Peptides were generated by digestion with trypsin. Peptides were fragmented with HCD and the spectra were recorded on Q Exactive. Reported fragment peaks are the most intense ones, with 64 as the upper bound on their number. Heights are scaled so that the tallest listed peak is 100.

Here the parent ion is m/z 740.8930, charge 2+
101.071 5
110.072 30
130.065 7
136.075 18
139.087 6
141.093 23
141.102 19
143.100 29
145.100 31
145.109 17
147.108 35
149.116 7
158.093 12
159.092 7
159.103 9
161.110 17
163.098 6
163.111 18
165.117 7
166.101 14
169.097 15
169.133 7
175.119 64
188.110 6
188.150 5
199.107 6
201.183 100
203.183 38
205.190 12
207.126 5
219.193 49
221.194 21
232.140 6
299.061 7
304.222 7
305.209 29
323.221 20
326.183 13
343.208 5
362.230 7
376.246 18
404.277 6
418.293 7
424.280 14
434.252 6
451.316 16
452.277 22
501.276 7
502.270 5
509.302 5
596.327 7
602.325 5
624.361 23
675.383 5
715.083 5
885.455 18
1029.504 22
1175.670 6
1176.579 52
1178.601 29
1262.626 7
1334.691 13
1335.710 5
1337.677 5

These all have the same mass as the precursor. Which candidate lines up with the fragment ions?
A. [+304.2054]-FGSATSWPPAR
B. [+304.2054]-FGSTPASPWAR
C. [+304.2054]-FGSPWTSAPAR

C, [+304.2054]-FGSPWTSAPAR. Counting the matched b and y ions gives 7 for A, 6 for B and 9 for C.

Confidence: 99%
Assigned peaks:
ion	m/z
y(1)-17	158.093
W immonium	159.092
y(1)	175.119
whole tag	305.209
y(3)-17	326.183
y(3)	343.208
a(1)	424.280
b(1)	452.277
y(5)	501.276
b(2)	509.302
b(3)	596.327
y(6)	602.325
b(4)-18	675.383
y(8)	885.455
y(10)	1029.504